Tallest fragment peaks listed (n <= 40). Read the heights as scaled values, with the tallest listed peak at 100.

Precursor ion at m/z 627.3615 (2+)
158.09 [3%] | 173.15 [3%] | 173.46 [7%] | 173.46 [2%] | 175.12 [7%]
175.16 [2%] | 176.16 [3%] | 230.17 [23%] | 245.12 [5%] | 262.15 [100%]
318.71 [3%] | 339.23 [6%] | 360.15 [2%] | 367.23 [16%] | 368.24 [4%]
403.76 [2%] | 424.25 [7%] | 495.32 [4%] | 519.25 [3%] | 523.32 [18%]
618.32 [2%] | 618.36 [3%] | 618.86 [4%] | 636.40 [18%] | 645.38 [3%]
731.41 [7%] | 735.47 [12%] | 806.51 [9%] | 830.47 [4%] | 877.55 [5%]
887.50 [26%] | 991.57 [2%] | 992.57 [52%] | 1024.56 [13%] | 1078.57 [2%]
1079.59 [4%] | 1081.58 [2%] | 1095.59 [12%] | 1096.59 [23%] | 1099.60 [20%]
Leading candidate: (tmt)-HGVIVAADSR, 0.99
Molecular formula: C51[13C]4H93N16[15N]O16; Calculated mass: 1252.7091 Da; Bond coverage: 9 of 9; Protein: Proteasome subunit beta type-5 (PSMB5, P28074); Protein's organism: Homo sapiens; Observed mass: 1252.708 Da; Order not shown by the fragments: none
Peak assignments:
158.09 y1-NH3
175.12 y1
230.17 tag ion
245.12 y2-NH3
262.15 y2
339.23 a1
360.15 y3-NH3
367.23 b1
368.24 b5++
403.76 b6++
424.25 b2
495.32 a3
519.25 y5
523.32 b3
618.32 y6
618.36 p-H2O++
618.86 p-H2O++ isotope
636.40 b4
731.41 y7
735.47 b5
806.51 b6
830.47 y8
877.55 b7
887.50 y9
992.57 b8

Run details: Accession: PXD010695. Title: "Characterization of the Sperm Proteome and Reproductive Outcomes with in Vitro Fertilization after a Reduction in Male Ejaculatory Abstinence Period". The sample analysed here came from Homo sapiens. Recorded for this sample: material: sperm from semen; clinical group: normal. The peptides come from proteins digested with trypsin. Instrument: Orbitrap Fusion; fragmentation: HCD.